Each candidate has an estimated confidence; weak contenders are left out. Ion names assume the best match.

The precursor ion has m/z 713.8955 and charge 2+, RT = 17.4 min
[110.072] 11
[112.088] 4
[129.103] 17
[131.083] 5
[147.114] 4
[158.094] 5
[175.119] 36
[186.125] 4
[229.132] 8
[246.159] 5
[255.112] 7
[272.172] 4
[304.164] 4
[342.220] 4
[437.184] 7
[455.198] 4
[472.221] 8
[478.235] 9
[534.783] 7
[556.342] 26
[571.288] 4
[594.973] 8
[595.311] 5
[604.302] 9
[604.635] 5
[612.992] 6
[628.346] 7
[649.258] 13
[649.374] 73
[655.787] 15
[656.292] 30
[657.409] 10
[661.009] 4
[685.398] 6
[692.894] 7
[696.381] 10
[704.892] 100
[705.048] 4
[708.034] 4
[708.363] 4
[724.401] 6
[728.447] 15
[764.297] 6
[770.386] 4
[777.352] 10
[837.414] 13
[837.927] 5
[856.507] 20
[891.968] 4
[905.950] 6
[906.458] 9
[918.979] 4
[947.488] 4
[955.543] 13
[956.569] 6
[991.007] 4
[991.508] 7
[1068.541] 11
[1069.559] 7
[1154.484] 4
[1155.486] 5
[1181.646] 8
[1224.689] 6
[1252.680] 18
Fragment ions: 175.12 = y1 +R, 246.16 = y2 +A, 657.41 = y6, 728.45 = y7 +A, 856.51 = y8 +Q, 556.34 = y10^2 +RV, 649.37 = y12^2 +GE, 472.22 = b4, 571.29 = b5 +V, 770.39 = b7 +QA, 478.24 = b9^2 +GQ, 1068.54 = b10 +L, 534.78 = b10^2, 1181.65 = b11 +L, 1252.68 = b12 +A, 158.09 = y1-NH3, 229.13 = y2-NH3, 342.22 = y3-NH3, 455.20 = b4-NH3, 704.89 = prec-H2O^2, 112.09 = immonium R-NH3
Best hit: EGERVQAGQLLAR (99%)
Modifications: none; Formula: C59H103N21O20; Matched intensity: 54%; Protein match: Probable nicotinate-nucleotide pyrophosphorylase [carboxylating] (SAMN02745219_01076, A0A1M6E041); Precursor neutral mass: 1425.776 Da

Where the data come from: Species sampled: Desulfofundulus sp. TPOSR. Proteins were digested with trypsin. Instrument and fragmentation method: Orbitrap Exploris 480, HCD.